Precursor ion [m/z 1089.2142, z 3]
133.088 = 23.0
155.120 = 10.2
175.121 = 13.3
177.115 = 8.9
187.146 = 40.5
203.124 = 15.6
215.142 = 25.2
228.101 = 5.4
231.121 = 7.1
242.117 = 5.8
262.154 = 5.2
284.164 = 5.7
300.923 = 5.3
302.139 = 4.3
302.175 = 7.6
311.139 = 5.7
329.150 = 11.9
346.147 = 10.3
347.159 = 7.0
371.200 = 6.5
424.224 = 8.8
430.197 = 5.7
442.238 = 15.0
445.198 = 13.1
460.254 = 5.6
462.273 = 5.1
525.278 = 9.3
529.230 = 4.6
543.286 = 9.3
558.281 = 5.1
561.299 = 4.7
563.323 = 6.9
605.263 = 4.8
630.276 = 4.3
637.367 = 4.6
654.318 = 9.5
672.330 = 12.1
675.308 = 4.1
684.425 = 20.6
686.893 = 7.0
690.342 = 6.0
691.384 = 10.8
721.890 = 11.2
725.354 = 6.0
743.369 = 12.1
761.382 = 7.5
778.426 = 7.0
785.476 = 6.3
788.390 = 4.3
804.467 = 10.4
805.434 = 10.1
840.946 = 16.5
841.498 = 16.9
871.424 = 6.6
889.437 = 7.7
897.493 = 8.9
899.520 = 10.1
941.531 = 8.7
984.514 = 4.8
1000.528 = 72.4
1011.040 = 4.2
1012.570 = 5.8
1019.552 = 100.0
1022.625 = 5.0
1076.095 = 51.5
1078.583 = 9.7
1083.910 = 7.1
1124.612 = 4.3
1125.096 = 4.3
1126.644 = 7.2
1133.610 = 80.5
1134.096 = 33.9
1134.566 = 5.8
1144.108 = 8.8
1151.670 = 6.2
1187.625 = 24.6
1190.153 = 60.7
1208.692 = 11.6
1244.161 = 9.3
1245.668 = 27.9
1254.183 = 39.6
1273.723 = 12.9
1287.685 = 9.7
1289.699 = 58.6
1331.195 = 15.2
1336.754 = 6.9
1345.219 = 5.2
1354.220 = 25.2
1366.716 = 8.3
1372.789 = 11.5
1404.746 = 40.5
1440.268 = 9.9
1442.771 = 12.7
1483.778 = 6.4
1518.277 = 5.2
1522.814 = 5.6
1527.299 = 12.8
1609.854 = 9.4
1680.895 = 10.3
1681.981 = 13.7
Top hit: VMDSTASSLSMDNNMPLVVFNLNTPGNLKR
Certainty: 0.90
Mods: none | Molecular formula: C138H229N39O46S3 | Calculated monoisotopic mass: 3264.5941 Da | Bond coverage: 17 of 29 | Observed mass: 3264.621 Da | Residues the ladder does not order: V1-M2, S4-T5, D12-M15, P16-V18, N21-L22, P25-K29
Peak identities: 1187.625 [y21^2]; 684.425 [y6]; 841.498 [y15^2]; 203.124 [a2]; 1331.195 [y24^2]; 1681.981 [y15]; 175.121 [y1]; 1273.723 [y11]; 1372.789 [y12]; 346.147 [b3]; 899.520 [y8]; 1287.685 [y23^2]; 1078.583 [y19^2]; 1244.161 [y22^2]; 1144.108 [y20^2]; 1366.716 [y25^2]; 1126.644 [y10]; 231.121 [b2]; 686.893 [y12^2]; 785.476 [y7]; 1012.570 [y18-NH3^2]; 1518.277 [y28^2]; 605.263 [b6]; 637.367 [y11^2]

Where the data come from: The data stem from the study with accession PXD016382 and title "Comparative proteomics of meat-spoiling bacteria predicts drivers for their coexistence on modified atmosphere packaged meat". The sample: material: bacterial cells; medium: meat simulation medium; time: exponential growth phase. Cleavage enzyme: trypsin. Run on Q Exactive HF-X, fragmented with HCD.